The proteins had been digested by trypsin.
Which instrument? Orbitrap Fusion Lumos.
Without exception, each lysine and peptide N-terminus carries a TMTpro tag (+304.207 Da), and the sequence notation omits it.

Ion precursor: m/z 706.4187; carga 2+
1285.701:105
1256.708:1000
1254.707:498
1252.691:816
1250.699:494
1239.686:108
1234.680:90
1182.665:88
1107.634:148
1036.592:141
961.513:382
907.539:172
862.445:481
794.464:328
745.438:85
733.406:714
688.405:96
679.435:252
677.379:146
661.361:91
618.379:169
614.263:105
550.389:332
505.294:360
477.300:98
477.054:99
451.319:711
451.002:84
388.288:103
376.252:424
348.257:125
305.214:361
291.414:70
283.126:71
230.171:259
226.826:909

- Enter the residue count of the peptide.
  7 residues long.

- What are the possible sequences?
  1. AEIDQ[+0.9840]VK | firm, 99%

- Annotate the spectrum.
  451.319 [y1+ +K] | 550.389 [y2+ +V] | 679.435 [y3+ +Q[+0.9840]] | 794.464 [y4+ +D] | 907.539 [y5+ +I] | 1036.592 [y6+ +E] | 376.252 [b1+ +A] | 505.294 [b2+ +E] | 618.379 [b3+ +I] | 733.406 [b4+ +D] | 862.445 [b5+ +Q[+0.9840]] | 961.513 [b6+ +V] | 348.257 [a1+] | 477.300 [a2+] | 305.214 [tag ion]